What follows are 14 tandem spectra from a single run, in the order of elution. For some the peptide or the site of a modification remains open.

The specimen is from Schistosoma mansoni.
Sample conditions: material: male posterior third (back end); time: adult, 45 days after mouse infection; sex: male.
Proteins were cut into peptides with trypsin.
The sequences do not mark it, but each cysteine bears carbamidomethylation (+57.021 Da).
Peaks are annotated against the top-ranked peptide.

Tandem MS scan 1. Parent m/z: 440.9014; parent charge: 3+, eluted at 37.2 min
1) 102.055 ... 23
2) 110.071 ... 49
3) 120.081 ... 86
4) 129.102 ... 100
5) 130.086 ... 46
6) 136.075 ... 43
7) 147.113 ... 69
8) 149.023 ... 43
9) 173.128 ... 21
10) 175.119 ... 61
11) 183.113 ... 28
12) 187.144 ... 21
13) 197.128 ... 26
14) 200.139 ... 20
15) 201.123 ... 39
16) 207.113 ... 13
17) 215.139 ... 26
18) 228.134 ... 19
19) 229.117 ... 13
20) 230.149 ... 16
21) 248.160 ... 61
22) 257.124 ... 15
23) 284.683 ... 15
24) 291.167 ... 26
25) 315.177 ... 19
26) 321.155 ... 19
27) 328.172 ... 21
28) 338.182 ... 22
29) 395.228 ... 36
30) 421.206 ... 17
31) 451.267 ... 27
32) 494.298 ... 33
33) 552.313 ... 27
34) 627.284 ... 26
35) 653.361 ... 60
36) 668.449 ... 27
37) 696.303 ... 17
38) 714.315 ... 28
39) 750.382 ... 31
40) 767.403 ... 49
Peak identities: none
Hits: none found
Measured neutral mass: 1319.682 Da

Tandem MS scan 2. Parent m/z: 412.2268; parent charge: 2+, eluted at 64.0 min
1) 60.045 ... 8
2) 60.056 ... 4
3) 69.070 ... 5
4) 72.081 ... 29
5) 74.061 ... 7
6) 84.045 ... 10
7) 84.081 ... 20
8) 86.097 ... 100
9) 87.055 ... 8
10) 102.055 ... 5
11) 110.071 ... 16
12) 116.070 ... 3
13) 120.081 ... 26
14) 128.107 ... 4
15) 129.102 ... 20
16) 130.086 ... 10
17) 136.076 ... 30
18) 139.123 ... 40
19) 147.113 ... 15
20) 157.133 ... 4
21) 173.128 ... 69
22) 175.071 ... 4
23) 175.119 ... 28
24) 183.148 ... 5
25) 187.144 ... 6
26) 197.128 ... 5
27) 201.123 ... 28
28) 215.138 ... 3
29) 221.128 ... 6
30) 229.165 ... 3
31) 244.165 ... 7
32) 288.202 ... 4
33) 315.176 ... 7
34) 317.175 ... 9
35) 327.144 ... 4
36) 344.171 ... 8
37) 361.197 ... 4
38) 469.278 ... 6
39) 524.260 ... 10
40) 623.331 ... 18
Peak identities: none
Hits: unassigned
Measured neutral mass: 822.439 Da

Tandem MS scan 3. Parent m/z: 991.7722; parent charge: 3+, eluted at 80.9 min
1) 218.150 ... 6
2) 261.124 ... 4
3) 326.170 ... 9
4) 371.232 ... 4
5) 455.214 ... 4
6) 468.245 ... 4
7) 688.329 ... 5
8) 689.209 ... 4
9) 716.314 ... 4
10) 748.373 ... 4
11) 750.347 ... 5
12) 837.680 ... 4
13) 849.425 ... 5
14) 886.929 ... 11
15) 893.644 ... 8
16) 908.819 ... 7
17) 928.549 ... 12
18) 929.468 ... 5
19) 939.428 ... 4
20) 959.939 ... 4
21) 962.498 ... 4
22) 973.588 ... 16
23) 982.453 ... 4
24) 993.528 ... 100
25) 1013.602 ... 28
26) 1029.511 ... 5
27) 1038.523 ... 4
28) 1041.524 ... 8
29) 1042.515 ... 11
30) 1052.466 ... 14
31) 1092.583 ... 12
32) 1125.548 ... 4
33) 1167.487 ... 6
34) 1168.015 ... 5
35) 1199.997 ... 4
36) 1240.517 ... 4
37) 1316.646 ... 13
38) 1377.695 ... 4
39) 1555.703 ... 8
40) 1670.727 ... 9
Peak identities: 218.150 (y(2)) | 468.245 (y(4)) | 688.329 (y(6)) | 1052.466 (y(9)) | 1167.487 (y(10))
Hits:
1. TTYPIDETM(+15.99)VHNGPPHDSNYGYSYAK (tentative)
Measured neutral mass: 2972.295 Da

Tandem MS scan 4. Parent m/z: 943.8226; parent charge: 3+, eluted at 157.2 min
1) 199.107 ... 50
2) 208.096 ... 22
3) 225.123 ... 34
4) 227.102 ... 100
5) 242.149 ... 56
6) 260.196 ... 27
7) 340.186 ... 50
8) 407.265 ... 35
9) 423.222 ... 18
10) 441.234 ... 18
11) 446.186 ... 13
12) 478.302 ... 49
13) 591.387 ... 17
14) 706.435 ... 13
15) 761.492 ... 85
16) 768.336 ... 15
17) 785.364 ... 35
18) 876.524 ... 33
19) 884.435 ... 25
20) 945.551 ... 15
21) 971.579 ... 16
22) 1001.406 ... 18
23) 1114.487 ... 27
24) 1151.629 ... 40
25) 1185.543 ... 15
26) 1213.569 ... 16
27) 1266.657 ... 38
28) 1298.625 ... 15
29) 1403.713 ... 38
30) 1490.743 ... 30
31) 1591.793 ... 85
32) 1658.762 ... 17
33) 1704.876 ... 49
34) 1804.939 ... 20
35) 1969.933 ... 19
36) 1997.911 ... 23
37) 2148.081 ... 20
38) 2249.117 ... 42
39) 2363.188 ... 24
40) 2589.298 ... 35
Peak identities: none
Hits: unidentified
Measured neutral mass: 2828.446 Da

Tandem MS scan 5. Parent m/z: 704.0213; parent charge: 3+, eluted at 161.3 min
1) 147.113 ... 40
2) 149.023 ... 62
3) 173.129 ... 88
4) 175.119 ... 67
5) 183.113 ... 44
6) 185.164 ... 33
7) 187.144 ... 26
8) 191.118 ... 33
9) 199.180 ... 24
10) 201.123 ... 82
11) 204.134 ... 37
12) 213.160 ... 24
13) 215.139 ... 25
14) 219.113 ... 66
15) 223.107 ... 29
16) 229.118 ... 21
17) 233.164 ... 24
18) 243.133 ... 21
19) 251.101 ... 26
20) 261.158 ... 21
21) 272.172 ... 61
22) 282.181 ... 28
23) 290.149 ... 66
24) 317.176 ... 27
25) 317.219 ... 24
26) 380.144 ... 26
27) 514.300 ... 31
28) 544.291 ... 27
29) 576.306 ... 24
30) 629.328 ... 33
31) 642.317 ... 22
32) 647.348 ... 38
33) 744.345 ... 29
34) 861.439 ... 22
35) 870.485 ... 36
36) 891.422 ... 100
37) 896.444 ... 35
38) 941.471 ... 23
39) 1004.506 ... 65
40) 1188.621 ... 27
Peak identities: 175.119 (y(1)) | 229.118 (b(3)^2) | 861.439 (b(7)) | 896.444 (y(16)-H2O^2)
Hits:
1. WNRFLSGKFATCHSSGVR (speculative)
Measured neutral mass: 2109.042 Da

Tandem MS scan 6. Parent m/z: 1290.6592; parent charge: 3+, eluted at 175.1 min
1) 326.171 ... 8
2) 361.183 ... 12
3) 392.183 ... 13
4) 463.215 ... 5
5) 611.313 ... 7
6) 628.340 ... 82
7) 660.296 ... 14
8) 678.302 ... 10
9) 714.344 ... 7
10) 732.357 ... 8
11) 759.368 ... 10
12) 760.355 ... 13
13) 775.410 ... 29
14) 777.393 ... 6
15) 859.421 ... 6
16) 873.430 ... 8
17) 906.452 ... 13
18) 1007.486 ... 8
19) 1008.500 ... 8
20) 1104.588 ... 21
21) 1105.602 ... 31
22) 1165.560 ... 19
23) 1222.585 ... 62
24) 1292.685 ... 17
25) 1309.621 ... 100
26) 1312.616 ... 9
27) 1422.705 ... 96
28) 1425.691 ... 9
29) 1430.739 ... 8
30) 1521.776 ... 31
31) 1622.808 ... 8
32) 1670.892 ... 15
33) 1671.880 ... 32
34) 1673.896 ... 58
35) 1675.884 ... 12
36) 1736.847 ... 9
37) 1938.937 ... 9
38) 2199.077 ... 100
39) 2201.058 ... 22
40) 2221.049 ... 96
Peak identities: none
Hits: no confident match
Measured neutral mass: 3868.956 Da

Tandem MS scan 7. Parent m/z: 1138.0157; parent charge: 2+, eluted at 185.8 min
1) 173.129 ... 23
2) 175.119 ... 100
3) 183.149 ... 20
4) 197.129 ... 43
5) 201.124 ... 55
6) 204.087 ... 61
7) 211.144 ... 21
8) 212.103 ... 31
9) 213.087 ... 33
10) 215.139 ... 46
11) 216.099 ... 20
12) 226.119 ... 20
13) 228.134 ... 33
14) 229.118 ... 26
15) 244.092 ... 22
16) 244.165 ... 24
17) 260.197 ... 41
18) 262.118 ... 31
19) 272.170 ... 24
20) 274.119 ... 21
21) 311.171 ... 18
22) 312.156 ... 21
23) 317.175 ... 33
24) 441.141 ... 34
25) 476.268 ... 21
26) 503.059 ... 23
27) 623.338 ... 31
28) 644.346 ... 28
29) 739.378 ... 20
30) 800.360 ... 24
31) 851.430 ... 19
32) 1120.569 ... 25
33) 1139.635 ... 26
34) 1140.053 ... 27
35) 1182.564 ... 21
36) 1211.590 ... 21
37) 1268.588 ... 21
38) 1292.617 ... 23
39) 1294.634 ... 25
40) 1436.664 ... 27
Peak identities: none
Hits: none found
Measured neutral mass: 2274.017 Da

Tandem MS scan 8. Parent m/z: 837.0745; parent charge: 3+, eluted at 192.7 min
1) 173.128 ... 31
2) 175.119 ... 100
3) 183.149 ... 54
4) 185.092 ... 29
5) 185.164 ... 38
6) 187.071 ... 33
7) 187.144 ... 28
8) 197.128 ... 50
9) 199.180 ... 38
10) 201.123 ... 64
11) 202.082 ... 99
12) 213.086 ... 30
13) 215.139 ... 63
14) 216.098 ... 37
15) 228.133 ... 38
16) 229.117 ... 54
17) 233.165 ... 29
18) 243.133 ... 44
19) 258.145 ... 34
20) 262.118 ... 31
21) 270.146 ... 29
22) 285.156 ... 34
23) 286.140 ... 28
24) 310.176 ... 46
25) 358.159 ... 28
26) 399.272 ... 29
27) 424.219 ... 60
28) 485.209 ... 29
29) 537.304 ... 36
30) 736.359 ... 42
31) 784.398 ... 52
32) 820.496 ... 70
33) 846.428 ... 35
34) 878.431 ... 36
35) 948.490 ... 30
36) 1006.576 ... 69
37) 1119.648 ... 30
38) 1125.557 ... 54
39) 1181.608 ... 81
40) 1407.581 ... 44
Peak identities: none
Hits: none found
Measured neutral mass: 2508.202 Da

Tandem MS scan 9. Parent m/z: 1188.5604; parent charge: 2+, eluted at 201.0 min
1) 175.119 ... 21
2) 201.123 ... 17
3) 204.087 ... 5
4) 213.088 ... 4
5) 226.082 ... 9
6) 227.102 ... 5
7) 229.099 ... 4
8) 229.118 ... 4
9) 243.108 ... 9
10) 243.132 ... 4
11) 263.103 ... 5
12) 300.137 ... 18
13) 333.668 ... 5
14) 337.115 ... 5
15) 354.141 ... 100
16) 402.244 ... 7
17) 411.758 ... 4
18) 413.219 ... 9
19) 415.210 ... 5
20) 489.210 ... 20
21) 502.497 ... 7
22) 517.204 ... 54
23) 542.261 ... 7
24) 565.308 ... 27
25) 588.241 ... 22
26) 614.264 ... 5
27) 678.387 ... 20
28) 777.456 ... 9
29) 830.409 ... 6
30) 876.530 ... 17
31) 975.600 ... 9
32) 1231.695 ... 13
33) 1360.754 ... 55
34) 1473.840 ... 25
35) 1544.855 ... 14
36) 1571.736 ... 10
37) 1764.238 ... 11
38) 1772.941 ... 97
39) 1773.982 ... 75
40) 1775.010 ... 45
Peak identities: none
Hits: not identified
Measured neutral mass: 2375.106 Da

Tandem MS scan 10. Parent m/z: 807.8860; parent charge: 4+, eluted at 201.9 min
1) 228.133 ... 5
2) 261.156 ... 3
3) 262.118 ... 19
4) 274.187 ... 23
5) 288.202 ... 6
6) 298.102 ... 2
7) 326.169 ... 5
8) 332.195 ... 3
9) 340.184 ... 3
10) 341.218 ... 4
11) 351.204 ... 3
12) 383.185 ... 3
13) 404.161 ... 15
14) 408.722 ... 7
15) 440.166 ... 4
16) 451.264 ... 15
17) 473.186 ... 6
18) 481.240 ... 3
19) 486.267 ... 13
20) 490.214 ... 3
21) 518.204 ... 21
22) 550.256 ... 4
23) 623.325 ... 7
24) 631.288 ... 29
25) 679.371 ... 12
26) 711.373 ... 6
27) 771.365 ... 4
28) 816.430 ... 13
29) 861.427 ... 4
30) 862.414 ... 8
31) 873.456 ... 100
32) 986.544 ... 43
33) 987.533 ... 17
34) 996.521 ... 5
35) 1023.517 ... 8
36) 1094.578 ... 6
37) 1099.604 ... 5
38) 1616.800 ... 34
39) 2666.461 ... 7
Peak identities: none
Hits: unknown
Measured neutral mass: 3227.515 Da

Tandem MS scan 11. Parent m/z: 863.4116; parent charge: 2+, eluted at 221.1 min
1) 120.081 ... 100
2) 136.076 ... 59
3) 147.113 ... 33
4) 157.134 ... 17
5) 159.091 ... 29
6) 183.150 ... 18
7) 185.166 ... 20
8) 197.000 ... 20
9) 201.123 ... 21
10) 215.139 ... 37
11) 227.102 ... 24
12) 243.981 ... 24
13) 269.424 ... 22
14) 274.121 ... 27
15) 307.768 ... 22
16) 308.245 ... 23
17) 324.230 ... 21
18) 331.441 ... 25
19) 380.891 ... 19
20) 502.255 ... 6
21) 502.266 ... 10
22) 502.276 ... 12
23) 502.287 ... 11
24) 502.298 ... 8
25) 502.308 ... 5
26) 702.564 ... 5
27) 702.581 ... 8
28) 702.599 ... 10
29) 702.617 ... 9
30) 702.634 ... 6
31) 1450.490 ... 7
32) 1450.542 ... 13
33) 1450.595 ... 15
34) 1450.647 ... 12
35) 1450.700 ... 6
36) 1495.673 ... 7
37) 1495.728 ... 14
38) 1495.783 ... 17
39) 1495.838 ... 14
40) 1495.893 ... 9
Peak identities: none
Hits: unassigned
Measured neutral mass: 1724.809 Da

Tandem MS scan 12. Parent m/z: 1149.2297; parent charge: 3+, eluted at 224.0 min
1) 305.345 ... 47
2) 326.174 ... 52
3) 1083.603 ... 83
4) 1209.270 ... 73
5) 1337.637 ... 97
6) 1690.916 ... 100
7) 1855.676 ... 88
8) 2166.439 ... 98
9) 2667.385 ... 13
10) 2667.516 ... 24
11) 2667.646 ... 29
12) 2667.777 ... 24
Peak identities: none
Hits: no confident match
Measured neutral mass: 3444.667 Da

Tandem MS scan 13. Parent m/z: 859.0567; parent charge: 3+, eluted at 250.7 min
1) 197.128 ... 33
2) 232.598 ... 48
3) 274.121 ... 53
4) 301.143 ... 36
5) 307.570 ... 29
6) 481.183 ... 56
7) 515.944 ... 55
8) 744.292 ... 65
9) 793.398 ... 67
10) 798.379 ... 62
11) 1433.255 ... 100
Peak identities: none
Hits: no confident match
Measured neutral mass: 2574.148 Da

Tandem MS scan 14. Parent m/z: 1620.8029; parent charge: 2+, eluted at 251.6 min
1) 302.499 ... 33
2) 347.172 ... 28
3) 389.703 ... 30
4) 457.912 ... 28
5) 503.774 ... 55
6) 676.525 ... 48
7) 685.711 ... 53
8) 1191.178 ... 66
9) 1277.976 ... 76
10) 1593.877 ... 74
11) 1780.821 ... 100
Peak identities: none
Hits: none found
Measured neutral mass: 3239.591 Da